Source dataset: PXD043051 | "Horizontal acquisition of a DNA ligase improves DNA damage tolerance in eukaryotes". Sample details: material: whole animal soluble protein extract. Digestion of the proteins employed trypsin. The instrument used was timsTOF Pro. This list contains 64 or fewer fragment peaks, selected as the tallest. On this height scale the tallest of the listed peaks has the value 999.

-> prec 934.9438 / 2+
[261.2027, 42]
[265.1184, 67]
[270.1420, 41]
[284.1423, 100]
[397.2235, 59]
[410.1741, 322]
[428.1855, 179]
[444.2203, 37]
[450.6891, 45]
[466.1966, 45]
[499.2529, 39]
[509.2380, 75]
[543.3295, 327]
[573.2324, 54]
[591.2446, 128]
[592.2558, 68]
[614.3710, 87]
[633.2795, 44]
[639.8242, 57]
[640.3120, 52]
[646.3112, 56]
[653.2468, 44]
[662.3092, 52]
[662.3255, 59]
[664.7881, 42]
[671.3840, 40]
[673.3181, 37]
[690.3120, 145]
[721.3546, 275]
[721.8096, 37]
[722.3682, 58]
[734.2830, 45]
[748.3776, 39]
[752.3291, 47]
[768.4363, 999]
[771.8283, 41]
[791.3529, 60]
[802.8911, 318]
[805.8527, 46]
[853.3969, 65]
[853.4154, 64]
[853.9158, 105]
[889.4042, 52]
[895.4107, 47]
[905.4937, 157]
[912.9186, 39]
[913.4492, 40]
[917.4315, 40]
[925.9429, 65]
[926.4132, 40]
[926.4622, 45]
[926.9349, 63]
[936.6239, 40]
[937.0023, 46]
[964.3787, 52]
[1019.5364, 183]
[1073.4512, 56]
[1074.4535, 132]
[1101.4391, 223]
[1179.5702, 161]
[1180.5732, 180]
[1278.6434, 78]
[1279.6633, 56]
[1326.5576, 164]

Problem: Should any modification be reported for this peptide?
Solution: Yes; carbamidomethylation on C6.

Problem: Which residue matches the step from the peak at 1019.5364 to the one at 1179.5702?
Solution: The spacing of 160.0338 matches cysteine (C) with carbamidomethylation, whose residue mass is 160.0306.

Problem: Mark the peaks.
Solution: 543.3295 is y4, 614.3710 is y5, 671.3840 is y6, 768.4363 is y7, 905.4937 is y8, 1019.5364 is y9, 1179.5702 is y10, 1278.6434 is y11, 639.8242 is y11++, 721.3546 is y12++, 802.8911 is y13++, 853.4154 is y14++, 265.1184 is b2, 428.1855 is b3, 591.2446 is b4, 690.3120 is b5, 964.3787 is b7, 1101.4391 is b8, 1326.5576 is b11, 410.1741 is b3-H2O, 573.2324 is b4-H2O, 1073.4512 is a8, 925.9429 is prec-H2O++, 926.4132 is prec-NH3++, 397.2235 is internal PWI, 853.9158 is y14++ isotope, 1180.5732 is y10 isotope

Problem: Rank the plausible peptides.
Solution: {"YTYYVC(+57.02)NHPGAPWIK": "very strong, 99%"}

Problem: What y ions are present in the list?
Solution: y4, y5, y6, y7, y8, y9, y10, y11, y12, y13 and y14.

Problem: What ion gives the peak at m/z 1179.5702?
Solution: The ion y10 gives the peak at m/z 1179.5702; it corresponds to the last 10 residues (CNHPGAPWIK), charge 1+.